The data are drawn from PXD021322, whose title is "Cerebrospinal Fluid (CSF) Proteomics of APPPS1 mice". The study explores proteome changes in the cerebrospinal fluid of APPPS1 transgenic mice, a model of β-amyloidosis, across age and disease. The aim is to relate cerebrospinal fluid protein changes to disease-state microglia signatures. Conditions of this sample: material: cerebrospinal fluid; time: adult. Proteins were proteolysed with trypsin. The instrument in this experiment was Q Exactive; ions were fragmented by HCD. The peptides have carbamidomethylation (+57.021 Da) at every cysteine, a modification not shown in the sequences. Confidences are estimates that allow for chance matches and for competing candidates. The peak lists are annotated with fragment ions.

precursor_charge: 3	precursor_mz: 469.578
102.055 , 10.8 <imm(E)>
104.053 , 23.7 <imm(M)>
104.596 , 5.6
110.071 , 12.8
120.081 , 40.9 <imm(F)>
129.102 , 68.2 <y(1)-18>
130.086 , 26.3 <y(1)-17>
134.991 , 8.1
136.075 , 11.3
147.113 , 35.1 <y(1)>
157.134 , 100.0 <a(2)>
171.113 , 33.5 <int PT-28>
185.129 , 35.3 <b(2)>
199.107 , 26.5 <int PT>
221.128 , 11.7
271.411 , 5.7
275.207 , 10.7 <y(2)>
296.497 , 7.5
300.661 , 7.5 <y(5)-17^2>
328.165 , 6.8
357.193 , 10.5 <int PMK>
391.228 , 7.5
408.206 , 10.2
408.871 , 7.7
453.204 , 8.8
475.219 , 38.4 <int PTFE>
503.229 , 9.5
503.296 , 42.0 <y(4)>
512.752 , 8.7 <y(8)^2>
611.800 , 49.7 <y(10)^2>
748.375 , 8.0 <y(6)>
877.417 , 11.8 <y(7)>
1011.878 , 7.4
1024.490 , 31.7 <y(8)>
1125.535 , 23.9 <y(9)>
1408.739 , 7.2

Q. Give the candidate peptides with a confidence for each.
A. LAPTFEMNPMKK, probability 0.99

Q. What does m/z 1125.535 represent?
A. For m/z 1125.535, the assignment is y(9): the last 9 residues (TFEMNPMKK), charge 1+.